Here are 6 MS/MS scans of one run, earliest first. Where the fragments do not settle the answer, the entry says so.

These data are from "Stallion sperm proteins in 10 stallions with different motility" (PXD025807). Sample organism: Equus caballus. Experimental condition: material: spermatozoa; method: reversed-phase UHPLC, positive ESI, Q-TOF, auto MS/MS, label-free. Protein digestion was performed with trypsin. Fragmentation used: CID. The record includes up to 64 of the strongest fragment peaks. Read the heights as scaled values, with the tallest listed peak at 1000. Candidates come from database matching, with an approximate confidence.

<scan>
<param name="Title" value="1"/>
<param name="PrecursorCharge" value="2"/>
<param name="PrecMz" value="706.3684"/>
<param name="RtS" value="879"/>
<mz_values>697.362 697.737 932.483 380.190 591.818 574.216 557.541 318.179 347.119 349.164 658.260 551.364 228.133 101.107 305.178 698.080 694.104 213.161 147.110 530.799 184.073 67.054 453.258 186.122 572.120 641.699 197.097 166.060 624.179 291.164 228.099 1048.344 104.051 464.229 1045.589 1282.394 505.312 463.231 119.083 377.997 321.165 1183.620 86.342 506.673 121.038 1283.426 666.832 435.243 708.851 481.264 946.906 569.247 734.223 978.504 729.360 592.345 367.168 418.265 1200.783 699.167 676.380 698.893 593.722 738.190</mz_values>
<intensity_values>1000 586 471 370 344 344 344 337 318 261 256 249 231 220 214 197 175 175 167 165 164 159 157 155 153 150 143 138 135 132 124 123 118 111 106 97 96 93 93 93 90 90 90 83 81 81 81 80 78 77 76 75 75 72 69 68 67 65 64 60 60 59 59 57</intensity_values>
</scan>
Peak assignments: 147.110 = y1+ +K, 305.178 = y3+ +TG, 418.265 = y4+ +I, 932.483 = y9+, 1045.589 = y10+ +L, 591.818 = y11++ +H, 367.168 = b3+ +QTH, 676.380 = b6+ +LPV, 186.122 = y2-H2O+, 349.164 = b3-H2O+, 463.231 = b4-NH3+, 697.362 = prec-H2O++, 101.107 = imm. K
Candidates, best first:
#1 QTHLPVTC[+57.0215]GITGK (99%)
Matched intensity: 30%; Bonds covered: 7 of 12

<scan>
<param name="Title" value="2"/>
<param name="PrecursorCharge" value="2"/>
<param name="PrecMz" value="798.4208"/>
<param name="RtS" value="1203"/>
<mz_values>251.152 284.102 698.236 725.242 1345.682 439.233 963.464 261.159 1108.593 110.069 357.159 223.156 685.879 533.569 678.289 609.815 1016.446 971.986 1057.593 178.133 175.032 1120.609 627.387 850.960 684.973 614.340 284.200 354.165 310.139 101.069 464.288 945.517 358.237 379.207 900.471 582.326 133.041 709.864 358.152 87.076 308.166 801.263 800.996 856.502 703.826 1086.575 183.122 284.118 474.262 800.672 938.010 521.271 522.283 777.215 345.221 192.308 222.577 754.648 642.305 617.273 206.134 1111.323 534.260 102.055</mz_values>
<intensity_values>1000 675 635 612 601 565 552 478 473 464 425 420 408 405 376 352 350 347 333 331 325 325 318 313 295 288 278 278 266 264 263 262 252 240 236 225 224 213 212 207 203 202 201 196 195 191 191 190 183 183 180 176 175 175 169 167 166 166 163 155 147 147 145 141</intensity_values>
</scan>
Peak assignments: 345.221 = y3+ +VAR, 474.262 = y4+ +E, 1057.593 = y10+, 1345.682 = y13+ +GAC[+57.0215], 251.152 = b2+ +HL, 308.166 = b3+ +G, 379.207 = b4+ +A, 223.156 = a2+, 101.069 = imm. Q, 102.055 = imm. E, 110.069 = imm. H, 133.041 = imm. C(cam)
Candidates, best first:
#1 HLGAC[+57.0215]LTQGLAEVAR (90%)
Matched intensity: 22%; Bonds covered: 6 of 14; From protein: DPY30 domain-containing protein 1 (DYDC1, A0A9L0RAW1); Taxon: Equus caballus

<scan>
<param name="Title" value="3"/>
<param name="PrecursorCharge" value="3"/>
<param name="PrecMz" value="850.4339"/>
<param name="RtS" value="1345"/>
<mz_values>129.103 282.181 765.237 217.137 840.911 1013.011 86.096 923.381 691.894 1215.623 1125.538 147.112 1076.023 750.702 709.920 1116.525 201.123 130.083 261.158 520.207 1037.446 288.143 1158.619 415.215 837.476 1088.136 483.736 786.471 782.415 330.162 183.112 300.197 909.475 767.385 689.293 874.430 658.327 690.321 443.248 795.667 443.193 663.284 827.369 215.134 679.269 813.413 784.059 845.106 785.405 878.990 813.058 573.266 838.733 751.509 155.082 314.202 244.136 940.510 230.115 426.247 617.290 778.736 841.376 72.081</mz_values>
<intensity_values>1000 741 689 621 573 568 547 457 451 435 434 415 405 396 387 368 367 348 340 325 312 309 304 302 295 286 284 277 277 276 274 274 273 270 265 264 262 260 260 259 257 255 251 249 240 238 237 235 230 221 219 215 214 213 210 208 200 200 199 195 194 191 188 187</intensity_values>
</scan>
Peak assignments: 147.112 = y1+ +K, 261.158 = y2+ +N, 663.284 = y6+, 923.381 = y8+ +EM, 1076.023 = y18++, 1125.538 = y19++ +V, 750.702 = y19+++, 201.123 = b2+ +LS, 300.197 = b3+ +V, 785.405 = b7+, 691.894 = b12++, 129.103 = y1-H2O+, 874.430 = y15-NH3++, 183.112 = b2-H2O+, 282.181 = b3-H2O+, 767.385 = b7-H2O+, 72.081 = imm. V, 86.096 = imm. L/I
Candidates, best first:
#1 LSVVEQEKIDKLMIEMDGTENK (90%)
Matched intensity: 35%; Bonds covered: 9 of 21; From protein: phosphopyruvate hydratase (ENO1, A0A3Q2IEM4); Taxon: Equus caballus

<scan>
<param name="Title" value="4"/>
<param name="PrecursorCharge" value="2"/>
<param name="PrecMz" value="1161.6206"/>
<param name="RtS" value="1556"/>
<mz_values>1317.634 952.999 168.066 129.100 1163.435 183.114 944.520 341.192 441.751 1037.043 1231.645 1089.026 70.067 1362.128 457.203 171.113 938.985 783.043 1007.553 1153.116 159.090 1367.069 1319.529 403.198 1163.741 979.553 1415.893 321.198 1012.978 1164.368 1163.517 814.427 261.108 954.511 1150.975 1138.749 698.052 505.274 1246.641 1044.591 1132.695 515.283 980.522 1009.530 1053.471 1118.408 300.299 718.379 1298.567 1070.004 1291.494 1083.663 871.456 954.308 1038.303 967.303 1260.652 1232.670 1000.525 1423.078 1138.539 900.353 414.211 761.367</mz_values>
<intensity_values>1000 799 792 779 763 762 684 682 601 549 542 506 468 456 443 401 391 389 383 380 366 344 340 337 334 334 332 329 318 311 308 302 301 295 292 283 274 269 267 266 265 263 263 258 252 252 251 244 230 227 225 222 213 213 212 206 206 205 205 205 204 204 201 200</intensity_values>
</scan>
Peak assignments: 718.379 = y6+, 944.520 = b9+, 1231.645 = b11+ +TW, 1009.530 = b17++, 129.100 = y1-H2O+, 183.114 = b2-NH3+, 1000.525 = b17-H2O++, 414.211 = int. LNW, 159.090 = imm. W
Candidates, best first:
#1 AKRPGVYTATWPYLNWIASK (90%)
Matched intensity: 17%; Bonds covered: 4 of 19; From protein: Acrosin (ACR, F6ZRT9); Taxon: Equus caballus

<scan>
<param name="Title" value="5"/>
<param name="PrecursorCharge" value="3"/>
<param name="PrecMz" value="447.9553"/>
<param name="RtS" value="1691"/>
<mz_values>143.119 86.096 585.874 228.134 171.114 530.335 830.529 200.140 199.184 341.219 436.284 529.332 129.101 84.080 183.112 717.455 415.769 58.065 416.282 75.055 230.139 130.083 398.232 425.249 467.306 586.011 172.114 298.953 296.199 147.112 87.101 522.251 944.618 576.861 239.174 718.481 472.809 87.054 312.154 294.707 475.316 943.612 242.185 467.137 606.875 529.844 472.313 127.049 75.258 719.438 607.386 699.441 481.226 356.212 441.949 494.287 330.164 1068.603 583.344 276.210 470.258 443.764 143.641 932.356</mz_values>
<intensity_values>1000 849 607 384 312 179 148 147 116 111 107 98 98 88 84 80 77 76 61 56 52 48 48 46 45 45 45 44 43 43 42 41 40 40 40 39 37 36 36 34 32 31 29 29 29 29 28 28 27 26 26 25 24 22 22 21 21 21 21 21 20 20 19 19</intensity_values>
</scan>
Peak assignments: -
Candidates, best first: no reliable match

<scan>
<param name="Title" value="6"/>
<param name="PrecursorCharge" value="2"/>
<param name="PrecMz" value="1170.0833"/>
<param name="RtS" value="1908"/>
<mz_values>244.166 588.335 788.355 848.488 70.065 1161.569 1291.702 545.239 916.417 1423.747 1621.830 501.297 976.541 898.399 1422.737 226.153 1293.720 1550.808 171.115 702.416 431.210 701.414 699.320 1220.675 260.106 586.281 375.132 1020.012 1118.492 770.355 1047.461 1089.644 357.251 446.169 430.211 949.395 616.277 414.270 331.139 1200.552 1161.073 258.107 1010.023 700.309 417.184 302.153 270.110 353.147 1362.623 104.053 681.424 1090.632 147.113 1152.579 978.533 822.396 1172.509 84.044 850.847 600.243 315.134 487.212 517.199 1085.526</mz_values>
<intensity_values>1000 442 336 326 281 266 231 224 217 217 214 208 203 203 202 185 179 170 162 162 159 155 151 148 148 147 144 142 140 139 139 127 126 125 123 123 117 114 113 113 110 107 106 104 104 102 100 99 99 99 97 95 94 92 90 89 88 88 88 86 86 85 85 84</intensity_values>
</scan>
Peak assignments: -
Candidates, best first: no confident match
Part of the spectrum fits: VAMQDATAQMAMLQFISSGLPK, charge 2, m/z 1169.59; its peaks: 147.113 = y1+, 244.166 = y2+, 302.153 = b3+, 357.251 = y3+, 414.270 = y4+, 430.211 = b4+, 545.239 = b5+, 588.335 = y6+, 616.277 = b6+, 701.414 = y7+, 788.355 = b8+, 848.488 = y8+, 916.417 = b9+, 976.541 = y9+, 1047.461 = b10+, 1118.492 = b11+, 1220.675 = y11+, 1291.702 = y12+, 1362.623 = b13+, 1550.808 = y14+